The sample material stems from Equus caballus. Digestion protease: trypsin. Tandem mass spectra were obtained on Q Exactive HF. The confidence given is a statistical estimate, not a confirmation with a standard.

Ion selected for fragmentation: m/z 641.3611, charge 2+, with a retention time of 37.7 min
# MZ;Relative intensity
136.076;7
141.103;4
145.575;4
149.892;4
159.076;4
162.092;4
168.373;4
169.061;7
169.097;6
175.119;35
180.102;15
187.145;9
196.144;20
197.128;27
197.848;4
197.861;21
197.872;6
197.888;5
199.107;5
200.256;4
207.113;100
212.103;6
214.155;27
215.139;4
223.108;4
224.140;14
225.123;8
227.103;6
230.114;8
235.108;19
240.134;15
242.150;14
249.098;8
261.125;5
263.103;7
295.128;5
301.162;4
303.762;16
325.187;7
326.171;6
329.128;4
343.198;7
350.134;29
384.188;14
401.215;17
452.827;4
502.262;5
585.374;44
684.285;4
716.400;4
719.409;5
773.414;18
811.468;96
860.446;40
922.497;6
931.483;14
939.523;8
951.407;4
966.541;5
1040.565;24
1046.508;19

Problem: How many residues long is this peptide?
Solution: It contains 11 residues.

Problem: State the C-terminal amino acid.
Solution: R (arginine).

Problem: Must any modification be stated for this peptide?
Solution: None.

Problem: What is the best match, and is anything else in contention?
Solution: QLTQPEPTLVR 99%

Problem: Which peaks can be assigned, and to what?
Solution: y1 at 175.119; a2 at 214.155; b2-H2O at 224.140; b2-NH3 at 225.123; b2 at 242.150; b3-H2O at 325.187; b3-NH3 at 326.171; b3 at 343.198; y5 at 585.374; y7 at 811.468; y8-NH3 at 922.497; y8 at 939.523; y9 at 1040.565

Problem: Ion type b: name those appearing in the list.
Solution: b2 and b3.